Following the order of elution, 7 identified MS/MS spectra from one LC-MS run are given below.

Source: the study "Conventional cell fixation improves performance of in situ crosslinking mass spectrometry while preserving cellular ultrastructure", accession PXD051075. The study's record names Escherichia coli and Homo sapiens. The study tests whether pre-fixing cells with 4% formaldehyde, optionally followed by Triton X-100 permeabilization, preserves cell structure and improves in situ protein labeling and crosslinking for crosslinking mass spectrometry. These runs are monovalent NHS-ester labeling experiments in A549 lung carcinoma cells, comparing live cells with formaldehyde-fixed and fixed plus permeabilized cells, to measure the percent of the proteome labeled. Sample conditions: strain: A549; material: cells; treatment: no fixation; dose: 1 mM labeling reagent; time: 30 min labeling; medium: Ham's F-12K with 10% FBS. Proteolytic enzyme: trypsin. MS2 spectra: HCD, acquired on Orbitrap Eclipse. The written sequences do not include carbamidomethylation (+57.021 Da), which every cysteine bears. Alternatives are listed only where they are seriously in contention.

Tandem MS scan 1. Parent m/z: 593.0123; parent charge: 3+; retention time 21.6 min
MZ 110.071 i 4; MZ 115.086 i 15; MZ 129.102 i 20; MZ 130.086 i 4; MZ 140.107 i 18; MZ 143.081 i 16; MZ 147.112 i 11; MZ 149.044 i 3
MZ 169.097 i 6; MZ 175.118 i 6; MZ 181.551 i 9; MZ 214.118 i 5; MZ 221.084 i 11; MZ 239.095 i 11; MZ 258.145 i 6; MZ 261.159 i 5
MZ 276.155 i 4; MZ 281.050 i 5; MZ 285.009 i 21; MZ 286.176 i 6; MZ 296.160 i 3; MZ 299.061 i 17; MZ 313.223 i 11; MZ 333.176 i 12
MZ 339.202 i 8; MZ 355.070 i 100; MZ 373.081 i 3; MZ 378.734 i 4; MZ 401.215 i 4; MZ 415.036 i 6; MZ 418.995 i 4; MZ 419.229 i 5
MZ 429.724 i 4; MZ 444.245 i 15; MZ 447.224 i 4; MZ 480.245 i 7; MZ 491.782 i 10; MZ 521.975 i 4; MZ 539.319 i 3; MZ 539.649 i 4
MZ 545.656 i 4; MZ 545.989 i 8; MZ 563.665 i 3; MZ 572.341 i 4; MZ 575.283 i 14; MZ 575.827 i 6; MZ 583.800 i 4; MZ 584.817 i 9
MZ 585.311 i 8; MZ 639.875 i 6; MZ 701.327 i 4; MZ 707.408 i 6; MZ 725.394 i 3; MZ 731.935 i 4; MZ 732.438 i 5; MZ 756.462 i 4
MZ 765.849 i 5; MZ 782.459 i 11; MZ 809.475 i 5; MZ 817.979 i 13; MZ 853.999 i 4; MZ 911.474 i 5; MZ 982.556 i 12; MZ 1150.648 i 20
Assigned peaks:
- a2, 115.086
- y1-18, 129.102
- y1-17, 130.086
- b2, 143.081
- y1, 147.112
- b3, 214.118
- y2-18, 258.145
- y2, 276.155
- y6^2, 378.734
- y4, 444.245
- y8^2, 491.782
- y13^3, 521.975
- int(PEK[+56.0262]K), 539.319
- y14^3, 545.656
- y5, 572.341
- y10^2, 575.827
- y11^2, 639.875
- b7-17, 707.408
- y12^2, 731.935
- y12^2 isotope, 732.438
- y6, 756.462
- y13^2, 782.459
- y14^2, 817.979
- y8, 982.556
- y10, 1150.648
Peptide: AAATK[+56.0262]KPAPEK[+56.0262]KPAEK
Probability: 85%

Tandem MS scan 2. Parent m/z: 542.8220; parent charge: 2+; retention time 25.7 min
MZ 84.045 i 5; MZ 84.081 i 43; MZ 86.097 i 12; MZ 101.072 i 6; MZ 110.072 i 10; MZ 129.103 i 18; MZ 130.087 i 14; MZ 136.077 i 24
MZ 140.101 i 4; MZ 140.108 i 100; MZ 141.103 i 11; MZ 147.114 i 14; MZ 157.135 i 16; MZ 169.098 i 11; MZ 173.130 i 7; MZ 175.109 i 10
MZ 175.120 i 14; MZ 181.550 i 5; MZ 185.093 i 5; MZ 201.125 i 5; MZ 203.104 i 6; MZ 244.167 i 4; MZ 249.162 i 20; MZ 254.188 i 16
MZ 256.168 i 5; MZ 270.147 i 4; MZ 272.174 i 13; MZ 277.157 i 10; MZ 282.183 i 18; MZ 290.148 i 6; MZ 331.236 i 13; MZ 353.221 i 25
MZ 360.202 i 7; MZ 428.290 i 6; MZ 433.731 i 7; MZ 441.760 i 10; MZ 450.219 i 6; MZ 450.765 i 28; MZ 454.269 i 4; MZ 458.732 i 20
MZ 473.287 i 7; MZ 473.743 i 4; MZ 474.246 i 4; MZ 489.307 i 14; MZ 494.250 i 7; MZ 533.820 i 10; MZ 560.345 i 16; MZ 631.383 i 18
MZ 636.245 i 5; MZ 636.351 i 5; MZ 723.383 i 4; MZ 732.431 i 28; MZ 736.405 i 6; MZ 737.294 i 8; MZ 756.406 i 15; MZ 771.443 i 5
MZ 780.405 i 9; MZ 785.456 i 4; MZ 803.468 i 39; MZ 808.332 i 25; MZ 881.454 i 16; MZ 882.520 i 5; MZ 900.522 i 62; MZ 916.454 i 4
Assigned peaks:
- immonium K-17, 84.081
- y1-18, 129.103
- y1-17, 130.087
- int(PA-28), 141.103
- y1, 147.114
- a1, 157.135
- int(PA), 169.098
- a2, 254.188
- int(PAT), 270.147
- b2, 282.183
- y2, 331.236
- b3, 353.221
- y9-18^2, 441.760
- y9^2, 450.765
- b4, 454.269
- y4, 489.307
- p-18^2, 533.820
- y5, 560.345
- y6, 631.383
- y7, 732.431
- b8-18, 736.405
- y8-18, 785.456
- y8, 803.468
- y9, 900.522
Peptide: K[+56.0262]PATAAGTK[+56.0262]K
Probability: 85%

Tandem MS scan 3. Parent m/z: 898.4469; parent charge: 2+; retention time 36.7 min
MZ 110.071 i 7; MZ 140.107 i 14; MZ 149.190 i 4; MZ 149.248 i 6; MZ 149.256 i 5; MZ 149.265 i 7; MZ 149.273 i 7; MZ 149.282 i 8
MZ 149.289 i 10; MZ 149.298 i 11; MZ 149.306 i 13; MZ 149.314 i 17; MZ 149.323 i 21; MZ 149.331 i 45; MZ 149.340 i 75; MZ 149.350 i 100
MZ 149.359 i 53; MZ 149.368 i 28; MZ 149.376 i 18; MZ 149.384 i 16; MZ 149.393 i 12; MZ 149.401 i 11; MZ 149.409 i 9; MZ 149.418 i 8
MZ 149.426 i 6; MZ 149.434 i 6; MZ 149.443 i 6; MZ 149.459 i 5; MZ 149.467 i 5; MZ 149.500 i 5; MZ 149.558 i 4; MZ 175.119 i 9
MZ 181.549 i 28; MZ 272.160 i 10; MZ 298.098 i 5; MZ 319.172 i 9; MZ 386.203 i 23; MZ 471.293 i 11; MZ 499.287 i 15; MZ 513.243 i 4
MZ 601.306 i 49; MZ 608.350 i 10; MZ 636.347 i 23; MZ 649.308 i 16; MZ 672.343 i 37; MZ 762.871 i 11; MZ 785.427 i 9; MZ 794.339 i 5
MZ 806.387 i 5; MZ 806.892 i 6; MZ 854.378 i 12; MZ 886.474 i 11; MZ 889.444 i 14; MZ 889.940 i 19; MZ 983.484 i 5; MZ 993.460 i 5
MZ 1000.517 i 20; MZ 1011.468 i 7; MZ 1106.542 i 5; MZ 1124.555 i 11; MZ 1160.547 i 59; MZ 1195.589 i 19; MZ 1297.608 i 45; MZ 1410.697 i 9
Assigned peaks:
- immonium H, 110.071
- y1, 175.119
- b2, 272.160
- int(HC), 298.098
- y3, 319.172
- b3, 386.203
- a4, 471.293
- b4, 499.287
- y6, 601.306
- a5, 608.350
- b5, 636.347
- y12^2, 649.308
- y7, 672.343
- y14^2, 762.871
- y8, 785.427
- y15^2, 806.387
- y15^2 isotope, 806.892
- y9, 886.474
- p-18^2, 889.444
- p-17^2, 889.940
- y10-17, 983.484
- b8-18, 993.460
- y10, 1000.517
- b8, 1011.468
- b9-18, 1106.542
- b9, 1124.555
- y11, 1160.547
- b10, 1195.589
- y12, 1297.608
- y13, 1410.697
Peptide: K[+56.0262]SNIHCNTIAPNAGSR
Probability: 85%

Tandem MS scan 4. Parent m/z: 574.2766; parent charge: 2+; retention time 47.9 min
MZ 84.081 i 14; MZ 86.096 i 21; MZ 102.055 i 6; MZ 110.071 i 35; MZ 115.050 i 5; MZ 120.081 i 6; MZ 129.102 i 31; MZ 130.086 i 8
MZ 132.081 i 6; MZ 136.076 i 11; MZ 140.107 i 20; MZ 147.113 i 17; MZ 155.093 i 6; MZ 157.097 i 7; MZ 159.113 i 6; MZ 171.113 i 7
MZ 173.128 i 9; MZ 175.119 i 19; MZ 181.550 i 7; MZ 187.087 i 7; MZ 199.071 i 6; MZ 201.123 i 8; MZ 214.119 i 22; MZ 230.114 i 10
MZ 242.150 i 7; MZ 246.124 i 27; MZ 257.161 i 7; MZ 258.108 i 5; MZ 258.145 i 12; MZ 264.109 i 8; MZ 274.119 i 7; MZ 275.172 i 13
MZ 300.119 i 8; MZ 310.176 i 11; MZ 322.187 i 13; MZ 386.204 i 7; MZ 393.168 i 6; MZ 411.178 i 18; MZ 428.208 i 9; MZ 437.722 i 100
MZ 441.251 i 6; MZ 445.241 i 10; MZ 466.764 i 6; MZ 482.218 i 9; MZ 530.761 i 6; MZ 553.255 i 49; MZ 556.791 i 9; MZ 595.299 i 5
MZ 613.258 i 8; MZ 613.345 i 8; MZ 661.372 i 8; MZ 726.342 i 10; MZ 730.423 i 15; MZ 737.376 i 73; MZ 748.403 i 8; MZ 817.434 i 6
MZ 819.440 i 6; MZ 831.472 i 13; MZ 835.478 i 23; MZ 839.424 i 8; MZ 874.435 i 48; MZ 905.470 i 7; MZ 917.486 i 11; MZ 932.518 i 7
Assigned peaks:
- immonium H, 110.071
- immonium F, 120.081
- y1, 175.119
- a2, 246.124
- b2, 274.119
- y2, 322.187
- b3-18, 393.168
- b3, 411.178
- y6^2, 437.722
- y3, 482.218
- y7^2, 530.761
- y4, 553.255
- b4, 595.299
- y5, 737.376
- y6, 874.435
Peptide: SWHK[+56.0262]ACFR
Probability: 90%

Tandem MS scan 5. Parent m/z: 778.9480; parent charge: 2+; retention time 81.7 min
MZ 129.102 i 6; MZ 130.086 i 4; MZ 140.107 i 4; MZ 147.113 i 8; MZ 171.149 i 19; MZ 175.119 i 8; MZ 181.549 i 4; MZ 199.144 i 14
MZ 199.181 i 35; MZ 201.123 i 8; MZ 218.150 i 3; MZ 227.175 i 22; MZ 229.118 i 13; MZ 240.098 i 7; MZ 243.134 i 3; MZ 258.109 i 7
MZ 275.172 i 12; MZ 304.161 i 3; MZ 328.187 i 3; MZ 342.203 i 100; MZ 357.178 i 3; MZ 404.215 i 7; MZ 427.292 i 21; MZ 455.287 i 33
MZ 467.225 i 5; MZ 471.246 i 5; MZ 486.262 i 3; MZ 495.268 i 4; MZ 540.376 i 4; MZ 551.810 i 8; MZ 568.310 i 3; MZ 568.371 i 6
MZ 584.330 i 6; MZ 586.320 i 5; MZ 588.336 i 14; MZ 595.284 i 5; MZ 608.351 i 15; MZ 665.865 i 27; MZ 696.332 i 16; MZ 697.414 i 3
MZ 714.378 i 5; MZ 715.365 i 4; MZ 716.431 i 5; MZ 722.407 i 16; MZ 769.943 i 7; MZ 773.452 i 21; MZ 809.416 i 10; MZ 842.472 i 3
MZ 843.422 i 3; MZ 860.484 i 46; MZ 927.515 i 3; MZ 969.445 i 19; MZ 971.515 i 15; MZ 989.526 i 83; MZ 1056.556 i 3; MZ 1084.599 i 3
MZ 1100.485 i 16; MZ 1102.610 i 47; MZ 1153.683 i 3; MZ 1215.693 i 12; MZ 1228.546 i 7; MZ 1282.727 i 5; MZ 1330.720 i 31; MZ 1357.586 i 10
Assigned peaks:
- y1-18, 129.102
- y1-17, 130.086
- y1, 147.113
- a2, 199.181
- y2-17, 201.123
- y2, 218.150
- b2, 227.175
- int(LD), 229.118
- int(EGA-18), 240.098
- int(IE), 243.134
- int(EGA), 258.109
- y3, 275.172
- b3, 342.203
- y4, 404.215
- a4, 427.292
- b4, 455.287
- int(DLIE), 471.246
- y9-18^2, 486.262
- y9^2, 495.268
- a5, 540.376
- y10^2, 551.810
- b5, 568.371
- y5, 588.336
- y11^2, 608.351
- y12^2, 665.865
- b6, 697.414
- y6, 716.431
- y13^2, 722.407
- p-18^2, 769.943
- y7, 773.452
- y8-18, 842.472
- y8, 860.484
- y9-18, 971.515
- y9, 989.526
- y10-18, 1084.599
- y10, 1102.610
- b10, 1153.683
- y11, 1215.693
- b11, 1282.727
- y12, 1330.720
Peptide: ILDLIESGKK[+56.0262]EGAK
Probability: 90%

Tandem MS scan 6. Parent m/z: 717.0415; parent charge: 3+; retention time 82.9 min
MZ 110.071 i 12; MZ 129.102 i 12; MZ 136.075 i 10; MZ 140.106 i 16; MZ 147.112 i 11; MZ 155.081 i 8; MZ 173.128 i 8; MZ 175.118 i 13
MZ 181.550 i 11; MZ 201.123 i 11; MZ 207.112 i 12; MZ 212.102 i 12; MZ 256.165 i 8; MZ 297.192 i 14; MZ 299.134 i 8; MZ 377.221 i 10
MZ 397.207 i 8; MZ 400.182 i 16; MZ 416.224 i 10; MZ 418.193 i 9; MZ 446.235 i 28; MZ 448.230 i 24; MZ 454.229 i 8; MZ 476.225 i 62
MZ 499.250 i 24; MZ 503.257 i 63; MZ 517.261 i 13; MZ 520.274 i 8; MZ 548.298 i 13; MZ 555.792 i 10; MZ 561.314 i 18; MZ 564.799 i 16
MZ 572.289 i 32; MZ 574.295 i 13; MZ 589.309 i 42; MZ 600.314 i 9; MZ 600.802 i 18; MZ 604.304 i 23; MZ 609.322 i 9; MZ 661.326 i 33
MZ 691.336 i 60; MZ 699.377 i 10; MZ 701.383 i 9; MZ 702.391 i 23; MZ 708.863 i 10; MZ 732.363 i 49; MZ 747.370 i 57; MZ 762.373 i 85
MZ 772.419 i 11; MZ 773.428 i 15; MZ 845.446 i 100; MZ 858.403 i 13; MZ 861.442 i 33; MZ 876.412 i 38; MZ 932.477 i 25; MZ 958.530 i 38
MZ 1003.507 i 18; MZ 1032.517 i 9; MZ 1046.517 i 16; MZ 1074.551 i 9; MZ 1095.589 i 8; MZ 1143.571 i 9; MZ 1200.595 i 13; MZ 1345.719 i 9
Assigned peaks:
- y1, 175.118
- b3-18, 299.134
- b4-18, 400.182
- b4, 418.193
- y4, 446.235
- b5-18, 499.250
- y5, 503.257
- b5, 517.261
- b11-18^2, 564.799
- b12-18^2, 600.314
- y6, 604.304
- b12^2, 609.322
- y7, 691.336
- y8, 762.373
- b7, 772.419
- y9, 861.442
- y10, 932.477
- y11, 1003.507
- y12, 1074.551
Peptide: STQTVAK[+56.0262]TTTAAAVASTGPSSR
Probability: 90%

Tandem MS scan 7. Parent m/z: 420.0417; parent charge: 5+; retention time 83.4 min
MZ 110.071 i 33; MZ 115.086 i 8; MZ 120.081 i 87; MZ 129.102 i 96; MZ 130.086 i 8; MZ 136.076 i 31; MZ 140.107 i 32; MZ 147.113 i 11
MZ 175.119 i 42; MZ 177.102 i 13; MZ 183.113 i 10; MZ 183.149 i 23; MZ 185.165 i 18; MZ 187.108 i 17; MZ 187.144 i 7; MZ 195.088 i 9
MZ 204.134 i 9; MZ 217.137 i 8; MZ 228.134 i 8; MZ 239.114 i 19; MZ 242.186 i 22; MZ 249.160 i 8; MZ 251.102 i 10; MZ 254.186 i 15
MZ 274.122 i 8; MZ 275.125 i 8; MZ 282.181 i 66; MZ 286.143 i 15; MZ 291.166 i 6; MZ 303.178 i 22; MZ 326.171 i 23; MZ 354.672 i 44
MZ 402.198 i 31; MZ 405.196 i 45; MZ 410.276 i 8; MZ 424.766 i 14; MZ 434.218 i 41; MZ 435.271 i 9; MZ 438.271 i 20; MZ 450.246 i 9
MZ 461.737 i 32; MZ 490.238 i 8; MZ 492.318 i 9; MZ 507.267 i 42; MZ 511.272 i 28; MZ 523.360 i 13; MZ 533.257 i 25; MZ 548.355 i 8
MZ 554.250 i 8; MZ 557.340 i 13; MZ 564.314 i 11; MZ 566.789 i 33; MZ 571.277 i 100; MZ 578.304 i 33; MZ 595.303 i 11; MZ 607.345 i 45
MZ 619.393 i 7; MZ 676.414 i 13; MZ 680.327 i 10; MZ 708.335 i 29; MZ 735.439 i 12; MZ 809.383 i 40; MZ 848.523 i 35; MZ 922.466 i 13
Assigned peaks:
- immonium H, 110.071
- y1, 175.119
- int(VQ), 228.134
- int(TH), 239.114
- b2, 242.186
- int(PK[+56.0262]-28), 254.186
- int(HH), 275.125
- int(PK[+56.0262]), 282.181
- y4^2, 286.143
- y2, 303.178
- int(PID), 326.171
- y5^2, 354.672
- y6^2, 405.196
- int(KPK[+56.0262]), 410.276
- b7^2, 424.766
- y3, 434.218
- y7^2, 461.737
- int(PK[+56.0262]PI), 492.318
- y8^2, 511.272
- b4, 523.360
- y4-17, 554.250
- y9-17^2, 566.789
- y4, 571.277
- int(PK[+56.0262]PID), 607.345
- y5, 708.335
- y6, 809.383
- b7, 848.523
- y7, 922.466
Peptide: LKPK[+56.0262]PIDVQVITHHMQR
Probability: 85%